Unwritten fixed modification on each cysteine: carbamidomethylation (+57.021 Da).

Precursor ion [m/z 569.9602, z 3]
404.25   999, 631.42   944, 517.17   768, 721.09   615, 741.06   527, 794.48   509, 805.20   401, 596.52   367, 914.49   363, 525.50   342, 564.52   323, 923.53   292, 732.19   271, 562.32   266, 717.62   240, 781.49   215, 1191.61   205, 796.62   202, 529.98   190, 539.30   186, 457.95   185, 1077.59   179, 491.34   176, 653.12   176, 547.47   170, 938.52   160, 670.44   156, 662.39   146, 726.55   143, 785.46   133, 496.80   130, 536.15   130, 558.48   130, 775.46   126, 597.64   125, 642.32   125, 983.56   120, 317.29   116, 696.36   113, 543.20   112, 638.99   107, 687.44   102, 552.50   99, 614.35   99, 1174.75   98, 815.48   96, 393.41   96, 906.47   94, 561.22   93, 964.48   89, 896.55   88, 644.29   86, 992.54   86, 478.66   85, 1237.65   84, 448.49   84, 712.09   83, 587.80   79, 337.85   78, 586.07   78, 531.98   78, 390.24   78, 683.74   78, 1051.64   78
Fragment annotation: y3 (317.29), y4 (404.25), y6 (631.42), y7 (794.48), y8 (923.53), y9 (1051.64), y11 (1237.65), y12^2 (683.74), y13^2 (741.06), y14^2 (805.20), b7 (785.46), b7^2 (393.41), b8 (914.49), b8^2 (457.95), b9 (1077.59), b9^2 (539.30), b10 (1191.61), b10^2 (596.52), b11^2 (653.12), b12^2 (696.36), y6-NH3 (614.35), y8-NH3 (906.47), b12-H2O^2 (687.44), b13^2 or y13-H2O^2 (732.19)
Candidate peptides:
  VKDKDAQEYNISAAR 99%
Mods: none
Calculated mass: 1706.8588 Da
Precursor error: +0.0 ppm
Matched intensity: 50%
Bond coverage: 11 of 14
Stretches of unproven order: D5-A6, A13-R15

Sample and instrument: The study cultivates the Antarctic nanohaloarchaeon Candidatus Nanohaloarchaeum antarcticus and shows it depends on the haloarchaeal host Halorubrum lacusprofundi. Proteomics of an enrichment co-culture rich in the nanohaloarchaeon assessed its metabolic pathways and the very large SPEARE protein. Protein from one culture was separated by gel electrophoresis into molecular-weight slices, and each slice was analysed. Recorded for this sample: run type: fraction series; organism: Candidatus Nanohaloarchaeum antarcticus with Halorubrum lacusprofundi (enrichment co-culture); material: cells (whole cell protein extract); extract: SDS-PAGE gel slice, in-gel trypsin digest; fraction: gel slice 175-315 kDa. The protease here was trypsin. The measurements were made on Orbitrap Fusion Lumos. The fragment scans are low resolution (about ±0.5 m/z).